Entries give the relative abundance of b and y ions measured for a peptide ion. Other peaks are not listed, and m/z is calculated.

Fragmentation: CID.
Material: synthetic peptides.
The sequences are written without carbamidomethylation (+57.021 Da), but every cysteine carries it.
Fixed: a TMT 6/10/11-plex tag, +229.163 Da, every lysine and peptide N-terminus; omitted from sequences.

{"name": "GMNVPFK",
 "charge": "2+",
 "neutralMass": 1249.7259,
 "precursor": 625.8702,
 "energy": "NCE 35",
 "mz_values": [287.192,376.276,417.258,418.232,523.344,532.275,620.397,631.344,719.465,728.396,833.508,875.465,964.549],
 "intensity_values": [11,84,1,16,16,100,23,66,23,3,21,13,8],
 "annotation": ["b1+","y1+","y5++","b2+","y2+","b3+","y3+","b4+","y4+","b5+","y5+","b6+","y6+"]}

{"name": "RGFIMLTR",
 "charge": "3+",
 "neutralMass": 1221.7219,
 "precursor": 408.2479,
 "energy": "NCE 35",
 "mz_values": [175.119,193.639,195.129,222.150,260.649,276.167,295.684,317.191,352.226,386.271,389.251,390.725,417.747,419.236,443.293,474.289,520.291,524.812,590.361,633.375,703.445,780.444,834.486,837.465,947.570],
 "intensity_values": [40,10,2,5,7,14,13,15,18,31,100,47,29,10,8,70,58,76,7,7,5,4,3,1,2],
 "annotation": ["y1+","b1++","y3++","b2++","y4++","y2+","b3++","y5++","b4++","b1+","y3+","y6++","b5++","y7++","b2+","b6++","y4+","b7++","b3+","y5+","b4+","y6+","b5+","y7+","b6+"]}

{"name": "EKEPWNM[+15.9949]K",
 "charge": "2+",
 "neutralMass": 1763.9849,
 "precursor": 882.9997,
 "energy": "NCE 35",
 "mz_values": [359.213,376.276,460.747,523.311,564.826,621.848,637.354,695.365,703.897,716.471,823.433,845.513,920.486,942.566,1049.529,1128.645,1242.688,1389.724,1406.787],
 "intensity_values": [8,11,1,6,1,5,12,4,52,16,3,100,73,1,10,13,22,9,10],
 "annotation": ["b1+","y1+","y5++","y2+","b5++","b6++","y3+","b7++","y7++","b2+","y4+","b3+","y5+","b4+","y6+","b5+","b6+","b7+","y7+"]}

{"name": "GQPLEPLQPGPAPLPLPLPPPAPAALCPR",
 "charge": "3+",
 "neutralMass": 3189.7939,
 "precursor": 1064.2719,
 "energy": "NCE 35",
 "mz_values": [392.710,415.250,432.202,476.755,525.282,545.286,573.808,616.324,625.387,630.350,678.876,687.361,735.419,754.430,784.413,855.451,889.013,952.503,964.567,973.058,1001.569,1049.556,1050.095,1092.625,1114.125,1146.609,1219.193,1246.699,1259.693,1283.714,1356.746,1388.783,1414.789,1566.882,1624.926,1777.019,1835.063],
 "intensity_values": [5,4,4,1,11,3,76,2,4,2,22,1,2,30,85,2,59,12,7,12,3,7,76,100,3,68,16,7,2,2,36,3,29,16,27,3,7],
 "annotation": ["y7++","b2+","y3+","y9++","y10++","y4+","y11++","y5+","b4+","y12++","y13++","y6+","y14++","b5+","y7+","y8+","y17++","y9+","b7+","y19++","y20++","y10+","y21++","b8+","y22++","y11+","y24++","b10+","y12+","y25++","y13+","y27++","b12+","y15+","b14+","y17+","b16+"]}